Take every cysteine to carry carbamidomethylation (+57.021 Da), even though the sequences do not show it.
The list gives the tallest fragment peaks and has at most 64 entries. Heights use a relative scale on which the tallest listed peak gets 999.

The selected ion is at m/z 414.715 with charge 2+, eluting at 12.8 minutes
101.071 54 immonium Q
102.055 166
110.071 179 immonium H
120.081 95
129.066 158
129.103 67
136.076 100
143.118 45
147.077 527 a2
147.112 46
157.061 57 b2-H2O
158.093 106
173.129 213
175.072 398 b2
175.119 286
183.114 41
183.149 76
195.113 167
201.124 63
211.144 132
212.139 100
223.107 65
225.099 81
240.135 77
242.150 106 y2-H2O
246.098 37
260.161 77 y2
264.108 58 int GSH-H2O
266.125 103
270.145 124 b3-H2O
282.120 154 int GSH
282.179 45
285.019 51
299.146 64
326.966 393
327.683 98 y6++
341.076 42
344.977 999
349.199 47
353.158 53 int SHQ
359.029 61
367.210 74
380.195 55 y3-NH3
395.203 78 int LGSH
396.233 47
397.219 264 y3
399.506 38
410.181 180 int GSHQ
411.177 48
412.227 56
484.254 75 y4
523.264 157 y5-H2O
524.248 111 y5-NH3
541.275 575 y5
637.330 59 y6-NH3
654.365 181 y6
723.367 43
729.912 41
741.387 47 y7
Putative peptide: SSLGSHQL (prob. 0.99)
Mods: none; Calculated mass: 827.4137 Da; Backbone bonds with an ion: 6 of 7; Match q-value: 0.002; Protein: BAG family molecular chaperone regulator 3 (BAG3, O95817); Location: 194-201; Neutral mass: 827.415 Da; Peptide ends: one end was not made by the enzyme; Order taken from the database: Q7-L8

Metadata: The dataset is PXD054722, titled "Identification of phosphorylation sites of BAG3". Sample species: Homo sapiens. Recorded for this sample: strain: HEK293; material: cells; genotype: BAG3-FLAG + CaMKIIβ(D-S)-Myc overexpression; extract: anti-FLAG immunoprecipitate, BAG3 gel band, trypsin digest. Protein digestion was performed with trypsin. Fragmentation by HCD; spectra measured on Q Exactive.